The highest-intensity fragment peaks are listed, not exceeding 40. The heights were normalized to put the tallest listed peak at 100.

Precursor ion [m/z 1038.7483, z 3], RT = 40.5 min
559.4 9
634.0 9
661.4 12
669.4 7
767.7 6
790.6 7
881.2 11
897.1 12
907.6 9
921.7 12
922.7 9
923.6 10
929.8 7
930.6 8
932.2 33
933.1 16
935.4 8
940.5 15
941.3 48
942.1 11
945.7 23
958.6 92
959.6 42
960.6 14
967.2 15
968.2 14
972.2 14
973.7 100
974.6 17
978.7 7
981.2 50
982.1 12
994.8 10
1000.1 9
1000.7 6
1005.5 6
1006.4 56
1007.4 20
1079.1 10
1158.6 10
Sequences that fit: {"RVIGQDHDFS(ph)ES(ph)S(ph)EEEAPAEASSGALR": "likely, 80%"}
Labelled peaks: 634.0 (b11-H3PO4^2) | 661.4 (y7) | 669.4 (b6) | 790.6 (y8) | 921.7 (b8) | 922.7 (b8 iso1) | 929.8 (b15-H3PO4^2) | 940.5 (y17^2) | 958.6 (y10) | 959.6 (y10 iso1) | 978.7 (b15^2) | 1006.4 (p-H3PO4^3) | 1079.1 (b17^2) | 1158.6 (y12)

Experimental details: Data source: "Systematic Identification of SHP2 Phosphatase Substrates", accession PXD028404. Species of origin: Homo sapiens. Sample details: strain: HEK293 SHP2 knockout; material: cells; genotype: wild-type SHP2; treatment: EGF. Proteolysis was carried out with trypsin. Acquisition: CID on LTQ Orbitrap Velos. Expect fragment mass errors of up to 0.5 m/z.